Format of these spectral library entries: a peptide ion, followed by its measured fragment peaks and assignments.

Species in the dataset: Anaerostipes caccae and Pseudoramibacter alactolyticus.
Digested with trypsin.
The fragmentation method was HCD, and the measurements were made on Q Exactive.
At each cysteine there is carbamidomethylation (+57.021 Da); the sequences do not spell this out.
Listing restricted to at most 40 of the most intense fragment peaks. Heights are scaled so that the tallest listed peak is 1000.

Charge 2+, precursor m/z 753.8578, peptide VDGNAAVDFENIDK
110.072:414
120.081:478 (F immonium)
129.102:702 (y1-H2O)
130.086:173 (y1-NH3)
136.076:347
143.118:185
147.113:414 (y1)
169.097:239
172.072:195 (internal GN)
175.119:168
187.107:200 (a2)
197.128:131
201.087:149
215.103:453 (b2)
215.139:146
226.120:134
228.134:211 (internal NI)
243.108:172 (internal GNA)
244.130:170 (a3)
262.140:283 (y2)
272.124:137 (b3)
287.097:274 (internal DGN)
297.120:189
324.135:129
358.136:291 (internal DGNA)
384.149:181
412.139:179
412.186:221
483.219:170
489.264:344 (y4)
506.188:163 (internal DFEN)
511.214:169 (b6-NH3)
618.308:166 (y5)
765.374:386 (y6)
880.404:1000 (y7)
979.474:804 (y8)
1050.510:696 (y9)
1121.531:337
1292.590:154
1407.617:138
Confidence: confident, 99%

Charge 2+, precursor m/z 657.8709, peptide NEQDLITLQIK
100.076:273
101.071:497 (Q immonium)
102.056:326 (E immonium)
110.072:250
120.081:963
129.102:1000 (y1-H2O)
130.087:228 (y1-NH3)
136.076:464
143.118:189
147.113:391 (y1)
175.119:124
185.165:202
197.129:115 (internal IT-H2O)
199.071:193
215.138:194 (internal IT)
216.098:514 (a2)
226.083:165 (b2-H2O)
226.119:156
234.145:149
240.099:161
242.150:133 (internal LQ)
244.093:532 (b2)
260.197:245 (y2)
266.123:146
355.124:141 (b3-NH3)
370.243:121 (y3-H2O)
371.229:116 (y3-NH3)
372.150:114 (b3)
388.254:150 (y3)
428.213:203
487.175:142 (b4)
501.336:188 (y4)
602.386:758 (y5)
617.324:123
715.473:493 (y6)
828.545:236 (y7)
943.589:391 (y8)
1054.603:161 (y9-NH3)
1071.621:268 (y9)
1210.662:143
Confidence: confident, 99%

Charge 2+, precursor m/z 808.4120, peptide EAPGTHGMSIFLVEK
120.080:145 (F immonium)
129.102:298 (y1-H2O)
130.086:203 (y1-NH3)
136.075:95
143.117:99
147.113:323 (y1)
173.092:116 (a2)
200.138:112
201.123:180 (internal SI)
228.134:93
240.134:125
244.093:101
258.145:339 (y2-H2O)
273.119:144
276.155:290 (y2)
343.197:132
365.191:112
375.221:235 (y3)
393.189:113 (internal PGTH)
456.284:116
569.364:125
580.809:98 (y10²⁺)
635.377:103 (y5)
708.371:1000 (y13²⁺)
799.415:207
835.492:104 (y7)
928.444:172
963.445:145
966.536:105 (y8)
987.538:112
1023.547:299 (y9)
1041.520:186
1110.513:121 (b11-H2O)
1128.513:169 (b11)
1140.595:103
1160.620:171 (y10)
1223.592:95 (b12-H2O)
1241.597:156 (b12)
1318.686:114 (y12)
1322.662:95 (b13-H2O)
Confidence: confident, 99%

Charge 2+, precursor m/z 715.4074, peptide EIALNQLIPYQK
120.081:47
129.066:42
129.103:47 (y1-H2O)
136.076:59 (Y immonium)
147.113:43 (y1)
157.133:48 (internal IA-CO)
185.128:38 (internal IA)
197.129:48
215.139:354 (a2)
221.128:35
225.123:45 (b2-H2O)
243.109:100 (internal NQ)
243.134:156 (b2)
257.161:42 (y2-H2O)
258.144:105 (y2-NH3)
261.124:56 (internal PY)
275.172:89 (y2)
296.160:95 (b3-H2O)
314.171:142 (b3)
339.166:32
356.192:95 (internal LNQ)
389.182:121 (internal PYQ)
409.245:30 (b4-H2O)
438.235:59 (y3)
469.276:35 (internal LNQL)
518.264:33 (y4-NH3)
523.286:46 (b5-H2O)
535.288:1000 (y4)
540.313:37
648.372:119 (y5)
651.344:72 (b6-H2O)
652.328:42 (b6-NH3)
761.455:71 (y6)
765.410:45 (b7-NH3)
782.433:31 (b7)
872.479:37 (y7-NH3)
889.501:32
1003.556:104 (y8)
1004.544:33
1187.696:52
Confidence: confident, 99%

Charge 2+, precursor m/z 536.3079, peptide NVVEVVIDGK
84.045:125 (E-H2O immonium)
84.081:202 (K-NH3 immonium)
86.097:1000 (L/I immonium)
88.040:79 (D immonium)
101.071:90
102.055:85 (E immonium)
110.072:138
116.071:76
120.081:233
127.087:129
129.103:205 (y1-H2O)
136.076:141
141.102:74
143.118:141
147.113:108 (y1)
149.045:125
157.134:70
169.097:84
171.113:70
175.090:94
175.119:101
186.124:494 (a2)
203.085:74
204.134:88 (y2)
214.119:190 (b2)
237.123:99
281.051:171
299.062:318
319.161:104 (y3)
328.188:95 (internal VVE)
415.035:121
432.244:99 (y4)
514.302:137
531.315:76 (y5)
630.383:76 (y6)
677.357:79
693.349:87
755.427:84
759.419:88 (y7)
858.500:151 (y8)
Confidence: confident, 99%